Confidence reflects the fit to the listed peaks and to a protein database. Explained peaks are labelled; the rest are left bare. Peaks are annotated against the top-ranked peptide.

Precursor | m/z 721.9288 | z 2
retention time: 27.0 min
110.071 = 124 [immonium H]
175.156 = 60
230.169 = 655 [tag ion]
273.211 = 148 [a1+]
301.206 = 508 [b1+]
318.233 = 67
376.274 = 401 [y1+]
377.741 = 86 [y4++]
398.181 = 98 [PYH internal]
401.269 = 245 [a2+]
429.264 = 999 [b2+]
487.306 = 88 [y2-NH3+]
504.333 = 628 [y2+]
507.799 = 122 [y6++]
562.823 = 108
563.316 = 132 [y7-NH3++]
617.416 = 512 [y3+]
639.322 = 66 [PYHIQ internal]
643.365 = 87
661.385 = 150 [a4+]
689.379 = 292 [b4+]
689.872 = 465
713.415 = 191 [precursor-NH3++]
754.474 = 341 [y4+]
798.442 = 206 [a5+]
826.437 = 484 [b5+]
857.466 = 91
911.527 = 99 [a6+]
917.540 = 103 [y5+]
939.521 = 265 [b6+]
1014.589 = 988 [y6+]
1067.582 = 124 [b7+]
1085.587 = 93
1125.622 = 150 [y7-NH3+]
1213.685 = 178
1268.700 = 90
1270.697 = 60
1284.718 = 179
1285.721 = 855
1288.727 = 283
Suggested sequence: [TMT6plex]-AQPYHIQK[TMT6plex]
Reliability: secure
Modified residues: a TMT 6/10/11-plex tag on the N-terminus and a TMT 6/10/11-plex tag on K8
Calculated monoisotopic mass: 1441.8447 Da
Precursor neutral mass: 1441.843 Da
Specificity: one end was not made by the enzyme
Stretches of unproven order: none

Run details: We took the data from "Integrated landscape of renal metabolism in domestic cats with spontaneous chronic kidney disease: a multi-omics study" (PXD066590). The sample was obtained from Felis catus. Tissue bead-beaten in RIPA, spiked with beta-lactoglobulin, reduced, alkylated, acetone precipitated, trypsin/Lys-C digested, TMT 6-plex labelled, pooled, RP and SCX cleaned; nanoLC-MS/MS on Orbitrap Fusion Lumos, three injections per TMT set. Experimental condition: material: kidney cortex. Digestion was done with trypsin. MS instrument: Orbitrap Fusion Lumos.